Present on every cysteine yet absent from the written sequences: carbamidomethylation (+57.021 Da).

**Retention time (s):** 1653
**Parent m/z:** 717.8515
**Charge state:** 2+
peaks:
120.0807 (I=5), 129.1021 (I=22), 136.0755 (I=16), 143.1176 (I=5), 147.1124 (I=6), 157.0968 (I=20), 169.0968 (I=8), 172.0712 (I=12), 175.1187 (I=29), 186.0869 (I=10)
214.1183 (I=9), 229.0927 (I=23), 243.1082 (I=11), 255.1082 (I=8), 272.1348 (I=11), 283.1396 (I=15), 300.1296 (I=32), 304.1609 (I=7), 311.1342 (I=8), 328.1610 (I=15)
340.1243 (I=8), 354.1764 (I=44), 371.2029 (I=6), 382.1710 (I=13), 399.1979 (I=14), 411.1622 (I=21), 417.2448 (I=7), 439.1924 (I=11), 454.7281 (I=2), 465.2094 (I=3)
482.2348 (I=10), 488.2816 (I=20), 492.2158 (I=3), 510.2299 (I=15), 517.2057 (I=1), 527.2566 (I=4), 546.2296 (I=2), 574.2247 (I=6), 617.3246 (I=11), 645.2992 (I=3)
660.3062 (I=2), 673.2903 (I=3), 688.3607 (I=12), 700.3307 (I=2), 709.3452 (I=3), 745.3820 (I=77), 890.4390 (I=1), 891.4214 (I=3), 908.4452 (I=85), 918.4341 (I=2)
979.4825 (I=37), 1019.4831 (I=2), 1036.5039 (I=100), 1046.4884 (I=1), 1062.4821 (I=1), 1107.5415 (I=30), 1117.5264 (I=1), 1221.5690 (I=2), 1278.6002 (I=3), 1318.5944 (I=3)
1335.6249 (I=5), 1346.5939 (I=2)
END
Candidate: VGGNAGAYGAEALER (99%)
PTMs: none
Molecular formula: C60H95N19O22
Explained intensity: 80%
Observed mass: 1433.688 Da
Fragment ions: 175.1187 -> y1 | 304.1609 -> y2 | 417.2448 -> y3 | 488.2816 -> y4 | 617.3246 -> y5 | 688.3607 -> y6 | 745.3820 -> y7 | 908.4452 -> y8 | 454.7281 -> y8 2+ | 979.4825 -> y9 | 1036.5039 -> y10 | 1107.5415 -> y11 | 1278.6002 -> y13 | 1335.6249 -> y14 | 157.0968 -> b2 | 214.1183 -> b3 | 328.1610 -> b4 | 399.1979 -> b5 | 527.2566 -> b7 | 890.4390 -> y8-H2O | 891.4214 -> y8-NH3 | 1019.4831 -> y10-NH3 | 1318.5944 -> y14-NH3 | 311.1342 -> b4-NH3 | 382.1710 -> b5-NH3 | 439.1924 -> b6-NH3 | 510.2299 -> b7-NH3 | 673.2903 -> b8-NH3 | 129.1021 -> a2 | 371.2029 -> a5 | 172.0712 -> internal GN | 186.0869 -> internal NA | 229.0927 -> internal GGN | 243.1082 -> internal GNA | 300.1296 -> internal GGNA | 136.0755 -> imm Y

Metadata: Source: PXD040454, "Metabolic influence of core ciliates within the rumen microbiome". Organism of origin: Capra hircus. The sample: material: rumen fluid. Digestion of the proteins employed trypsin. Measured on Q Exactive HF.